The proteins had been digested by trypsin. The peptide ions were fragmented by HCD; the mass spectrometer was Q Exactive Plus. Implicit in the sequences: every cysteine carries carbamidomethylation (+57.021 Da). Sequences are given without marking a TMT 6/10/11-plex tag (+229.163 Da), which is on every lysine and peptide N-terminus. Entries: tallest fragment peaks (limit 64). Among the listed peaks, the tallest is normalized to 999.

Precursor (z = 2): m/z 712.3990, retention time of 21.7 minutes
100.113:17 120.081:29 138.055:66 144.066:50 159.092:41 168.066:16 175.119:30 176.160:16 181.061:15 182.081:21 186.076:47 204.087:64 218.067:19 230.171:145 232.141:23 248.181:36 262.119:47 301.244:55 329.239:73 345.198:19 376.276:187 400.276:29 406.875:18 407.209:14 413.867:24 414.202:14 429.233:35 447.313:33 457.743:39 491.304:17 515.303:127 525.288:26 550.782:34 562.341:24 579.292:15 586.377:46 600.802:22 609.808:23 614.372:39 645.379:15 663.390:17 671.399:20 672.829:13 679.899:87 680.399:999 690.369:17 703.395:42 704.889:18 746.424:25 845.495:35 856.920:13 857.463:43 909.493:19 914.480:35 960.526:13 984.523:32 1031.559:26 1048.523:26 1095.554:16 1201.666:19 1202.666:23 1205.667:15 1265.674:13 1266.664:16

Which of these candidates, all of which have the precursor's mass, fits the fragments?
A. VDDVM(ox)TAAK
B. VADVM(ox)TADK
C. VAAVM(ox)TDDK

Candidate B. Matched b and y ions stand at 5 for A, 11 for B and 6 for C.

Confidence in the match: 0.99
Identified fragments:
230.171 whole tag
301.244 a1
329.239 b1
376.276 y1
400.276 b2
491.304 y2
515.303 b3
562.341 y3
586.377 a4
614.372 b4
645.379 y4-H2O
663.390 y4
680.399 parent-CH4SO²⁺
703.395 parent-H2O²⁺
746.424 y5-CH4SO
845.495 y6-CH4SO
909.493 y6
960.526 y7-CH4SO
984.523 b8-CH4SO
1031.559 y8-CH4SO
1048.523 b8
1095.554 y8